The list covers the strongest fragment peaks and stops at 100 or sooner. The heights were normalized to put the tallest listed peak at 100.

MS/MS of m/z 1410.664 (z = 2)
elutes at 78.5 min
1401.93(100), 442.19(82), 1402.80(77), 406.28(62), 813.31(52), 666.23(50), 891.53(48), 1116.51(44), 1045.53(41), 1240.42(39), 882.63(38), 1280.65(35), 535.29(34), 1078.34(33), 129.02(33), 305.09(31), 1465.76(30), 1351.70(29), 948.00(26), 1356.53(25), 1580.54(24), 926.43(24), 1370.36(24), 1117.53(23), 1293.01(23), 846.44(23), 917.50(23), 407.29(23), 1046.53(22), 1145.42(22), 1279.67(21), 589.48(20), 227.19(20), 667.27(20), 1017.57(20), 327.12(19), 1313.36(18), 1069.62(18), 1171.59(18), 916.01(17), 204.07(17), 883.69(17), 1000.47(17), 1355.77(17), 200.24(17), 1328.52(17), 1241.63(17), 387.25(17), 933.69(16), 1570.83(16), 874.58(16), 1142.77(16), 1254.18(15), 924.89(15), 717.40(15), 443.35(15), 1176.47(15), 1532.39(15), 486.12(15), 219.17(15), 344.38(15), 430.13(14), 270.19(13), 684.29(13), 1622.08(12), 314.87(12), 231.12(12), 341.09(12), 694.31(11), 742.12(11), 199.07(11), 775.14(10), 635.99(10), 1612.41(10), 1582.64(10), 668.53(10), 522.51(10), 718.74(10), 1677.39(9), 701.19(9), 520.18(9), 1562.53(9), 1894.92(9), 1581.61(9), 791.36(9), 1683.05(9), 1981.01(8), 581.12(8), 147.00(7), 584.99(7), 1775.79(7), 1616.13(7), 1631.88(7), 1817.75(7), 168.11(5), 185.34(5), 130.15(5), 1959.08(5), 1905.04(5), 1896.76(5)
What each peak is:
prec-H2O^2 1401.93
b4 442.19
y4 406.28
y7 813.31
y6 666.23
b16^2 891.53
b10 1116.51
b9 1045.53
y11 1240.42
y5 535.29
b19^2 1078.34
a1 or y1-H2O 129.02
y3 305.09
b13 1465.76
b17^2 948.00
b14 1580.54
y8 926.43
b10 13C 1117.53
b7 846.44
b8 917.50
y4 13C 407.29
b9 13C 1046.53
b11 1279.67
b5 589.48
y6 13C 667.27
a9 1017.57
b3 327.12
y12 1355.77
a2 or y2-H2O 200.24
b6 717.40
b4 13C 443.35
b14-H2O 1562.53
b17 1894.92
b14 13C 1581.61
y1 147.00
y16 1775.79
Plausible peptides:
1. RAVDFQEAQAYADDNSLLFMETSAK: very high, 99%
Modified residues: none; Theoretical neutral mass: 2819.3072 Da; Bonds covered: 19 of 24; Neutral mass: 2819.313 Da

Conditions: Taxon: Xenopus laevis. Conditions of this sample: material: egg extract; extract: biotinylated H3.3 N-terminal tail peptide pull-down, streptavidin beads. The proteins had been digested by trypsin. Peptides were fragmented with HCD and the spectra were recorded on Orbitrap Fusion. Fragment masses are of low resolution, good to about 0.5 m/z.